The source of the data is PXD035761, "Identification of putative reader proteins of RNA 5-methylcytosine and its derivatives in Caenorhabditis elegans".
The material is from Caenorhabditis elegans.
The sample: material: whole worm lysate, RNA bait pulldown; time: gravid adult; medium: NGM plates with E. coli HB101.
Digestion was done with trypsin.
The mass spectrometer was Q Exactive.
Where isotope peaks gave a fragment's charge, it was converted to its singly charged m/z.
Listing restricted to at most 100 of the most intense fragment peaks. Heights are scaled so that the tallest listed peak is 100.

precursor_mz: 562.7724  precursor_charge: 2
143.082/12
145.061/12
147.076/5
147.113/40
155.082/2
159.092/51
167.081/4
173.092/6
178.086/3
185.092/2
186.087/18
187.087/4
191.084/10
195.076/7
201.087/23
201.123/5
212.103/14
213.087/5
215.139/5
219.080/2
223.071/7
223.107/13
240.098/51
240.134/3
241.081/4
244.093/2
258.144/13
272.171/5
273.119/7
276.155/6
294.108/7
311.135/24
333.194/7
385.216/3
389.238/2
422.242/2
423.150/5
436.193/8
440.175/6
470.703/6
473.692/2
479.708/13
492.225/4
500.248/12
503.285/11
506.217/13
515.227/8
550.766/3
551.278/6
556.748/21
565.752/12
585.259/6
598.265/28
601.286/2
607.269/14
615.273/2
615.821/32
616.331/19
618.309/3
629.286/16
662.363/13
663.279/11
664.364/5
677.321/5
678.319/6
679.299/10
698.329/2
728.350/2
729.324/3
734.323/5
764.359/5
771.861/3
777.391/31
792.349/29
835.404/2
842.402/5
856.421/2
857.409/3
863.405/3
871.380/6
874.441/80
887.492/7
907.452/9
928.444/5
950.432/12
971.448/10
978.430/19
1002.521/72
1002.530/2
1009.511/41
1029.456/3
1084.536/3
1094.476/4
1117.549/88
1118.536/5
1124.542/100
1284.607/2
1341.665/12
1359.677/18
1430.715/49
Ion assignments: y1 147.11 | imm(W) 159.09 | a2 201.12 | y2 333.19 | b3 385.22 | b4 500.25 | b5 629.29 | a6 764.36 | b6 792.35 | a7 950.43 | b7 978.43 | y7 1009.51 | precursor 1124.54
Top hit: DIRDEYWK (confidence 0.98)
Mods: none; Matched intensity: 26%; Bonds covered: 6 of 7; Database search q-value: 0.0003; Source protein: Ribosomal RNA processing protein 1 homolog (rrp-1, Q18674); Position in protein: 138-145; Protein's organism: Caenorhabditis elegans; Observed mass: 1123.530 Da; Order not fixed by the main ion series: I2-R3